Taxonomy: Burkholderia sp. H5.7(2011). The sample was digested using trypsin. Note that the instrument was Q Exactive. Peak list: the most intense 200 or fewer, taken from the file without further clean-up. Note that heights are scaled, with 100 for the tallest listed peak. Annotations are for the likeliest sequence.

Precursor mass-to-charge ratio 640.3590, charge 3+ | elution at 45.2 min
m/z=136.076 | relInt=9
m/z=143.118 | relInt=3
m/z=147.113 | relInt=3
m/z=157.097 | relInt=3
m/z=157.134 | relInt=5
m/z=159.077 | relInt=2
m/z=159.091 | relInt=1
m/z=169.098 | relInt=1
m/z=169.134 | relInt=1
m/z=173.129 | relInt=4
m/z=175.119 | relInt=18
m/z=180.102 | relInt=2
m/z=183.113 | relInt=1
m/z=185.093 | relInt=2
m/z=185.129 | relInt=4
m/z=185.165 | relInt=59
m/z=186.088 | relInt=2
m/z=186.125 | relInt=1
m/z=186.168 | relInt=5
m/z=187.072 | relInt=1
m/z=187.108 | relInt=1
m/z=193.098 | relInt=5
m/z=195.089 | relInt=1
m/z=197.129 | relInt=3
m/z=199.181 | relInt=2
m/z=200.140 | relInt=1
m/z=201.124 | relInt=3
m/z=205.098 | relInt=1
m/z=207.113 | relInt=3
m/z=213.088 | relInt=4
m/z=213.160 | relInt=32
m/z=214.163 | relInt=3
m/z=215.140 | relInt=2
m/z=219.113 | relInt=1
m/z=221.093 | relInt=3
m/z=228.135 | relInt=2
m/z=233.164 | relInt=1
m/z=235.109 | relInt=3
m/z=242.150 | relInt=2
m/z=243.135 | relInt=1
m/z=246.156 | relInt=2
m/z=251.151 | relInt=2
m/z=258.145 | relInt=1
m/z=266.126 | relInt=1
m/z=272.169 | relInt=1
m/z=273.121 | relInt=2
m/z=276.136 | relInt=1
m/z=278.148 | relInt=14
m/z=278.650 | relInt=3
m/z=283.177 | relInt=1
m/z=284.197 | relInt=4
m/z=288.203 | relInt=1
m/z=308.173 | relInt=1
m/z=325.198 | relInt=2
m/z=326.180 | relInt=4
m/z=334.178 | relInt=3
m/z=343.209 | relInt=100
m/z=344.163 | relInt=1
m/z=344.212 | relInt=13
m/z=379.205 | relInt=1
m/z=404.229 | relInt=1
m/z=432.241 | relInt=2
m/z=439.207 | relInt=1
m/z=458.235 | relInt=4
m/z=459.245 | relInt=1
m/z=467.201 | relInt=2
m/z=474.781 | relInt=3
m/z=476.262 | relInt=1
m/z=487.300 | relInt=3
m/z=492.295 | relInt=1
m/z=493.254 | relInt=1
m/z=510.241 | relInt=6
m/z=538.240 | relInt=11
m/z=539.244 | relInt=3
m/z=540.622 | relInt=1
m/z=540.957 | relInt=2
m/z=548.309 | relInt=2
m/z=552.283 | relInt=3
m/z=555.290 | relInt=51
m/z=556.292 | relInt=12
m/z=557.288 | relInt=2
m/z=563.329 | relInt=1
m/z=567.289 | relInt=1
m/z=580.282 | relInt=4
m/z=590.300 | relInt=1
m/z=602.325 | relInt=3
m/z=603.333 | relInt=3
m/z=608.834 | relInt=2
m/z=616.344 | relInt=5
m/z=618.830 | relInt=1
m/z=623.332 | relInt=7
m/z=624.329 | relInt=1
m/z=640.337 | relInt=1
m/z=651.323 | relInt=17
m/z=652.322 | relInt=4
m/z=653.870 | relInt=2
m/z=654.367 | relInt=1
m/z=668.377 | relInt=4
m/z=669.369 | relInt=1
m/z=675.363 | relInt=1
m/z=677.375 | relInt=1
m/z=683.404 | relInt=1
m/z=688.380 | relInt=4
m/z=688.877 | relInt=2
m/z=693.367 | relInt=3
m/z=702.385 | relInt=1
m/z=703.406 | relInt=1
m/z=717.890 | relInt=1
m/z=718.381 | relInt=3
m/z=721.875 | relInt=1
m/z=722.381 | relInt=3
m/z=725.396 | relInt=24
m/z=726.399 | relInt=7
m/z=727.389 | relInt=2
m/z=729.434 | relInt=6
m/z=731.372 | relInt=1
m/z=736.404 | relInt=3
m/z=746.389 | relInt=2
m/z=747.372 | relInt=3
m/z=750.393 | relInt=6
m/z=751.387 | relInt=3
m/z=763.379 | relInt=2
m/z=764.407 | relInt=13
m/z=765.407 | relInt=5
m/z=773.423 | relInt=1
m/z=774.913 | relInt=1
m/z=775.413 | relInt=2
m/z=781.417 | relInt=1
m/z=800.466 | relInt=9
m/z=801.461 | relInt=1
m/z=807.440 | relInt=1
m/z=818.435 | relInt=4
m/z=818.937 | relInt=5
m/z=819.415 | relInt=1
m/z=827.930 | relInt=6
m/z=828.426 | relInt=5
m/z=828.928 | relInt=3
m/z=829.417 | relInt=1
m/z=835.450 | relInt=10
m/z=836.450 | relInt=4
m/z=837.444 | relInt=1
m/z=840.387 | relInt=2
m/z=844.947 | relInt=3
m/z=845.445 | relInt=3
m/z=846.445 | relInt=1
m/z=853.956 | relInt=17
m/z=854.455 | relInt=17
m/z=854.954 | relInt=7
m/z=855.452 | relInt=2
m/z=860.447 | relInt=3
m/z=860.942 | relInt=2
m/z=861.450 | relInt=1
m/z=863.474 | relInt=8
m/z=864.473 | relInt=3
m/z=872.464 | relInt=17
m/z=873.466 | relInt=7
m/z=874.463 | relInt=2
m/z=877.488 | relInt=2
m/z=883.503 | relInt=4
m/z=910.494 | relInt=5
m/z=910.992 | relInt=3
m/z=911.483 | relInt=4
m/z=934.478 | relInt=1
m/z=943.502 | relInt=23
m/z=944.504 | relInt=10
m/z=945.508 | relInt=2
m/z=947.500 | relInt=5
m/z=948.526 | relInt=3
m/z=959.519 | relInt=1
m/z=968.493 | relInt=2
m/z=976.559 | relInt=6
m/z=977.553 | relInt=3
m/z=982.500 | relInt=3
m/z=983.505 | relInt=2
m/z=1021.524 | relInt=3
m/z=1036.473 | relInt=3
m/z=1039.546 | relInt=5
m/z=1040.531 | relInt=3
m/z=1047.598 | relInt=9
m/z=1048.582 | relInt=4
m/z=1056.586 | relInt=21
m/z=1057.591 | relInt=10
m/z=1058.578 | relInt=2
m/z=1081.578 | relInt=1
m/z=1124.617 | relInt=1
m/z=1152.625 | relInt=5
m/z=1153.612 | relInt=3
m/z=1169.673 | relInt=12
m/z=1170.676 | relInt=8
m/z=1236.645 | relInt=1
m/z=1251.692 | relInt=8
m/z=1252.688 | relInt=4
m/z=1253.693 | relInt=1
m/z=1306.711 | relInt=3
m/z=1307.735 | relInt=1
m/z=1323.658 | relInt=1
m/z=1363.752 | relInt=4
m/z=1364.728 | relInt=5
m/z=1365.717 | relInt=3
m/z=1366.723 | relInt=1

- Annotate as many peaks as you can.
  * 343.209 = y3
* 185.165 = a2
* 555.290 = y5
* 213.160 = b2
* 725.396 = y7
* 943.502 = y9
* 1056.586 = y10
* 175.119 = y1
* 854.455 = y17^2 M+1
* 853.956 = y17^2
* 872.464 = y8
* 278.148 = y5^2
* 344.212 = y3 M+1
* 556.292 = y5 M+1
* 1169.673 = y11
* 944.504 = y9 M+1
* 1057.591 = y10 M+1
* 1047.598 = b11
* 1170.676 = y11 M+1
* 863.474 = b9
* 1251.692 = b13
* 726.399 = y7 M+1
* 854.954 = y17^2 M+2
* 873.466 = y8 M+1
* 976.559 = b10
* 750.393 = b8
* 818.937 = y16^2 M+1
* 157.134 = internal-LA-28
* 910.494 = y18^2
* 186.168 = a2 M+1
* 668.377 = y6
* 284.197 = b3
* 1252.688 = b13 M+1
* 818.435 = y16^2
* 185.129 = internal-LA
* 326.180 = y3-17
* 1363.752 = y13
* 458.235 = y4
* 213.088 = internal-PD
* 845.445 = y17-17^2
* 910.992 = y18^2 M+1
* 278.650 = y5^2 M+1
* 214.163 = b2 M+1
* 864.473 = b9 M+1
* 844.947 = y17-18^2
* 432.241 = b9^2
* 185.093 = internal-PD-28
* 653.870 = y12^2
* 325.198 = y3-18
* 855.452 = y17^2 M+3
* 273.121 = internal-ASN
* 246.156 = y2
* 874.463 = y8 M+2
* 186.088 = internal-NA
* 251.151 = internal-HL
* 159.077 = internal-AS
* 945.508 = y9 M+2
* 276.136 = internal-AFG
* 308.173 = internal-GHL
* 169.098 = internal-PA
* 1253.693 = b13 M+2
* 219.113 = internal-AF
* 774.913 = y15^2
* 205.098 = internal-FG
* 654.367 = y12^2 M+1
* 195.089 = internal-GH
* 266.126 = internal-AGH

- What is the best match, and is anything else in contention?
  VLASNAGHLLAFGLPDPAR
Reliability: 99%